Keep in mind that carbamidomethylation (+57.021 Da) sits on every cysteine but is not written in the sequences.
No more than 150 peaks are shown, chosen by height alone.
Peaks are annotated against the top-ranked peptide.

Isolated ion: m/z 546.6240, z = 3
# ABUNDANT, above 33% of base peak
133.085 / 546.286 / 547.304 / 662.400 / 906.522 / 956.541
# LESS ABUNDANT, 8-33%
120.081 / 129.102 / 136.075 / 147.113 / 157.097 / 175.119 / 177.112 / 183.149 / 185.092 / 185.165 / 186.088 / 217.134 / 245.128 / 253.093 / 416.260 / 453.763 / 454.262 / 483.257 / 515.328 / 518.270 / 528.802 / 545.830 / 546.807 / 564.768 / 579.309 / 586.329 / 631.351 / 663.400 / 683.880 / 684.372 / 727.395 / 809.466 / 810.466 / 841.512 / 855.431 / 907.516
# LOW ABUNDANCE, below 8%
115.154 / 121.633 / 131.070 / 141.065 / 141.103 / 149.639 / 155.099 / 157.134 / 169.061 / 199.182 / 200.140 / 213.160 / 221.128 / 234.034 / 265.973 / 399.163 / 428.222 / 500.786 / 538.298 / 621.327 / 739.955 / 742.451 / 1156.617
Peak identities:
m/z 175.119: y1 +R
m/z 518.270: y6
m/z 631.351: y7 +L
m/z 855.431: y9 +SH
m/z 428.222: y9++
m/z 1156.617: y12 +STL
m/z 683.880: y14++ +PI
m/z 727.395: y15++ +S
m/z 185.092: b2 +SP
m/z 157.097: a2
Candidate: SPSPISTLSHLAGSAGR
Match probability: 90%
Runners-up: -
Modified residues: none; Chemical formula: C69H116N22O24; Precursor error: -1.9 ppm; Cleavages seen: 7 of 16; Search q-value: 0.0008; Taxon: Mus musculus; Precursor neutral mass: 1636.850 Da
Looks chimeric with: ANPFFVLQR (2+), giving b2 186.088, y3 416.260, y4 515.328, y5 662.400, y6 809.466, y7 906.522

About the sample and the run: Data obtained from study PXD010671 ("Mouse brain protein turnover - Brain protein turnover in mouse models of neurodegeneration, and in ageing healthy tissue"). The biological material was derived from Mus musculus. Mice fed 13C6-lysine diet for 6-8 days; tissue fractionated, proteins detergent-extracted, SDS-PAGE, 16 gel slices in-gel trypsin digested; nanoLC C18 120 min gradient, Q Exactive Plus DDA HCD; SILAM turnover and label-free quantification in MaxQuant. Digestion of the proteins employed trypsin. Fragmentation used: HCD.